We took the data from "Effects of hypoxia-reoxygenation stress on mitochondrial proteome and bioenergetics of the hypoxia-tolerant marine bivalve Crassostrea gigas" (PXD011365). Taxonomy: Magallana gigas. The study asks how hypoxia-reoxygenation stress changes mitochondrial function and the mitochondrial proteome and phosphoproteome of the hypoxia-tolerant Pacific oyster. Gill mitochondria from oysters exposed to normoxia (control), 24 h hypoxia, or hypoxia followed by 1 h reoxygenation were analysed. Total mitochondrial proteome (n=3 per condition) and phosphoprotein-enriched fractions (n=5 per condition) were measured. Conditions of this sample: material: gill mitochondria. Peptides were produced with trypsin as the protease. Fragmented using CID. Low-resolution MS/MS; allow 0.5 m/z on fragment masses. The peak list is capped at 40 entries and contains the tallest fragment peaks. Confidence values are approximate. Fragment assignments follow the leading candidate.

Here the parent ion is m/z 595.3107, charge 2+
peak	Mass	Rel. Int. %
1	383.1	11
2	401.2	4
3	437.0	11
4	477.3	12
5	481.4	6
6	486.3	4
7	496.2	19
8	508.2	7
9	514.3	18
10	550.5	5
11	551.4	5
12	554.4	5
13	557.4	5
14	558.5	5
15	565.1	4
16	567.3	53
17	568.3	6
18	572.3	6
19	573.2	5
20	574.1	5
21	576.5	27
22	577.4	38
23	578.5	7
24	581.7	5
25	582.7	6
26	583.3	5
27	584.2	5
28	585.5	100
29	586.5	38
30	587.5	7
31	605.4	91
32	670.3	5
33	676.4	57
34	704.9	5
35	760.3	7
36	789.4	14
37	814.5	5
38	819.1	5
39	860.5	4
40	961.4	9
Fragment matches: 383.1 (b(4)-H2O), 401.2 (b(4)), 481.4 (y(9)++), 486.3 (a(5)), 496.2 (b(5)-H2O), 508.2 (y(4)), 514.3 (b(5)), 557.4 (a(6)), 567.3 (b(6)-H2O), 568.3 (b(6)-H2O M+1), 585.5 (b(6)), 605.4 (y(5)), 676.4 (y(6)), 789.4 (y(7)), 860.5 (y(8)), 961.4 (y(9))
Peptide: EVTALAPPTM(+31.99)K
Match confidence: fairly high, 85%
Other possibilities: something else [very low, 15%]
Mods: dioxidation on M10
Error: +0.7 ppm
Share of listed intensity explained: 64%
Bond coverage: 6 of 10
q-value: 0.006
Precursor neutral mass: 1188.607 Da
Order taken from the database: E1-V2, P8-K11